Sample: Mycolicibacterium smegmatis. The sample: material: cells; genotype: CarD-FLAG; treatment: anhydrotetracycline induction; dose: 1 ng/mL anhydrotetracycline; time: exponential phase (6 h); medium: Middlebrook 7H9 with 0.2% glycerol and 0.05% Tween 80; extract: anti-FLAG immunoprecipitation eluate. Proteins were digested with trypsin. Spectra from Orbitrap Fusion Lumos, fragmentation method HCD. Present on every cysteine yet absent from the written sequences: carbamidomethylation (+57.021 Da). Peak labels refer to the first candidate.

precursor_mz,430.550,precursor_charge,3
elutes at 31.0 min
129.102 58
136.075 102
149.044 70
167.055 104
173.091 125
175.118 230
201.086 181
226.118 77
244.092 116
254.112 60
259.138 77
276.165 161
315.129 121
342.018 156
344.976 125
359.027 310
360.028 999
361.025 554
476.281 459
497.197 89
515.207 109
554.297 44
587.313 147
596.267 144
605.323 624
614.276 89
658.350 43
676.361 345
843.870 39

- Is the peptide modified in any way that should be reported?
  No, there is none to report.

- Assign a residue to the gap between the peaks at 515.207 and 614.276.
  The two peaks differ by 99.069; this matches valine (V), residue mass 99.068.

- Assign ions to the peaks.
  175.12 [y1 +R] | 276.17 [y2 +T] | 476.28 [y4 +SL] | 605.32 [y5 +E] | 676.36 [y6 +A] | 201.09 [b2 +EA] | 515.21 [b5 +AEN] | 614.28 [b6 +V] | 259.14 [y2-NH3] | 587.31 [y5-H2O] | 658.35 [y6-H2O] | 254.11 [b3-H2O] | 497.20 [b5-H2O] | 596.27 [b6-H2O] | 173.09 [a2] | 244.09 [int EN] | 315.13 [int AEN]

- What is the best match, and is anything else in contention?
  EAAENVAESLTR, probability 0.99